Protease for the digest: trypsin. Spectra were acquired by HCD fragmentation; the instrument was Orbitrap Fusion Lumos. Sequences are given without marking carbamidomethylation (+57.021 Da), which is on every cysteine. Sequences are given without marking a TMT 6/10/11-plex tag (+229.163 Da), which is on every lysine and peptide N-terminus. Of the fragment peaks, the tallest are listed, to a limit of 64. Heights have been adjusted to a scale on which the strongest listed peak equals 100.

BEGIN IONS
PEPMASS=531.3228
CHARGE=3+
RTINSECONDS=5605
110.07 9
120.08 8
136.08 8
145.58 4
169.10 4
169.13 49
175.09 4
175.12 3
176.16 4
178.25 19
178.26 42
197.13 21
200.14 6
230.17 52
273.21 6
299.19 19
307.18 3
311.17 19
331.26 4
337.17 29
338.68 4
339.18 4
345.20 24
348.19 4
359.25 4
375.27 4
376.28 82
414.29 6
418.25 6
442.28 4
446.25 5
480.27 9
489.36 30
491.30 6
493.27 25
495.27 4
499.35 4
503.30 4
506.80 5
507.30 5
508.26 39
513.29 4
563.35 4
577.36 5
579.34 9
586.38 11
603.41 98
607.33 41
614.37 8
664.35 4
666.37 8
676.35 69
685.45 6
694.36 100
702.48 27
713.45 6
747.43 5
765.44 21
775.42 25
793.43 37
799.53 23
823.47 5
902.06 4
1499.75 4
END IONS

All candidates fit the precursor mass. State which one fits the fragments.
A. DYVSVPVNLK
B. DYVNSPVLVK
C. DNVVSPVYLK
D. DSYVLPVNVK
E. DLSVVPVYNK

Pick A, DYVSVPVNLK. Matched b and y fragment ions: 10 for A, 4 for B, 3 for C, 3 for D and 2 for E.

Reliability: 0.99
Fragment assignments:
Imm-Y: 136.08
VP-CO internal: 169.13
VP internal: 197.13
intact tag: 230.17
PVN internal: 311.17
b1: 345.20
y1-NH3: 359.25
y1: 376.28
a2: 480.27
y2: 489.36
b2: 508.26
a3: 579.34
y3-NH3: 586.38
y3: 603.41
b3: 607.33
a4: 666.37
b4-H2O: 676.35
y4-NH3: 685.45
b4: 694.36
y4: 702.48
a5: 765.44
b5-H2O: 775.42
b5: 793.43
y5: 799.53